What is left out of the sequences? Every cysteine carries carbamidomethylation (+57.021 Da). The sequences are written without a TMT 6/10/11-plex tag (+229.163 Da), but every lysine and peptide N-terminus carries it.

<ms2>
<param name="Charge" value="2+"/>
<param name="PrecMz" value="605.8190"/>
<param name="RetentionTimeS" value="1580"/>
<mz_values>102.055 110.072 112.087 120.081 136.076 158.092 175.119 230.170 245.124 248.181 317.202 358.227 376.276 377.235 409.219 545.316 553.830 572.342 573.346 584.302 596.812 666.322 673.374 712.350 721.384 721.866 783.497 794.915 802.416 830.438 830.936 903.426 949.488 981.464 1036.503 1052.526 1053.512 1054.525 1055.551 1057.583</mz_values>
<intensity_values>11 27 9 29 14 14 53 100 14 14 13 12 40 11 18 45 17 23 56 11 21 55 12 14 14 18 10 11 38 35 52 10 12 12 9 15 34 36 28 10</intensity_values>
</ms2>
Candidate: SLDGAEFSR - 0.99
PTMs: only the fixed ones; Formula: C49[13C]4H84N13[15N]O18; Monoisotopic mass: 1209.6193 Da; Explained intensity: 46%; Bond coverage: 6 of 8; Precursor neutral mass: 1209.623 Da
Peaks accounted for:
| m/z | ion |
|---|---|
| 102.06 | imm(E) |
| 112.09 | imm(R-NH3) |
| 120.08 | imm(F) |
| 158.09 | y1-NH3 |
| 175.12 | y1 |
| 230.17 | whole tag |
| 245.12 | y2-NH3 |
| 317.20 | b1 |
| 409.22 | y3 |
| 545.32 | b3 |
| 596.81 | precursor-H2O++ |
| 666.32 | y6 |
| 673.37 | b5 |
| 802.42 | b6 |
| 949.49 | b7 |
| 1036.50 | b8 |

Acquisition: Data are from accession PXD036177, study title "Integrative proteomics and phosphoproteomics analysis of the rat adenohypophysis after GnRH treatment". Organism: Rattus norvegicus. Experimental condition: material: adenohypophysis; multiplexed conditions: negative control and GnRH (gonadorelin) treated. enzyme=trypsin. Instrument: Q Exactive HF (fragmentation by HCD).